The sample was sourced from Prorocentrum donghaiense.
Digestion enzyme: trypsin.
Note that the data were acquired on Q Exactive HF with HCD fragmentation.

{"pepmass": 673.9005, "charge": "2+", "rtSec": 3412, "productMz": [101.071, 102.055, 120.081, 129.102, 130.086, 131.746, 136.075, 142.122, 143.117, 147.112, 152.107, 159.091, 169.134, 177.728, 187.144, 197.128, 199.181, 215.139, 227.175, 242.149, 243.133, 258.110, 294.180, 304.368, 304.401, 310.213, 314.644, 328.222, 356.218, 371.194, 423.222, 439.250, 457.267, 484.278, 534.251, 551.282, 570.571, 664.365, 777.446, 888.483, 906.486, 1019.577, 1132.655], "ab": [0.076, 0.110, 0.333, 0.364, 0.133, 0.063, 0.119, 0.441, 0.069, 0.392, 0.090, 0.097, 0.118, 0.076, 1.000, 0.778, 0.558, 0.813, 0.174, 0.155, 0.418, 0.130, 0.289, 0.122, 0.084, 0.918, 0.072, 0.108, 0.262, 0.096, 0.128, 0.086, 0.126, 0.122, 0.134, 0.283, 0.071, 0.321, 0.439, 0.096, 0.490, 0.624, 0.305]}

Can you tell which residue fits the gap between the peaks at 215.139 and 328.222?
Delta = 113.083; match: leucine or isoleucine (L/I) (residue mass 113.084).

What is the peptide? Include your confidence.
LTLLELLQEFK
Chance of being right: 0.99
Close rivals: none

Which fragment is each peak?
147.112 → y1
294.180 → y2
423.222 → y3
551.282 → y4
664.365 → y5
777.446 → y6
906.486 → y7
1019.577 → y8
1132.655 → y9
215.139 → b2
328.222 → b3
129.102 → y1-18
130.086 → y1-17
534.251 → y4-17
888.483 → y7-18
197.128 → b2-18
310.213 → b3-18
187.144 → a2
199.181 → int. LL-28
227.175 → int. LL
242.149 → int. LQ
243.133 → int. LE
258.110 → int. QE
356.218 → int. LLE
371.194 → int. LQE
457.267 → int. TLLE
484.278 → int. ELLQ
101.071 → Imm-Q
102.055 → Imm-E
120.081 → Imm-F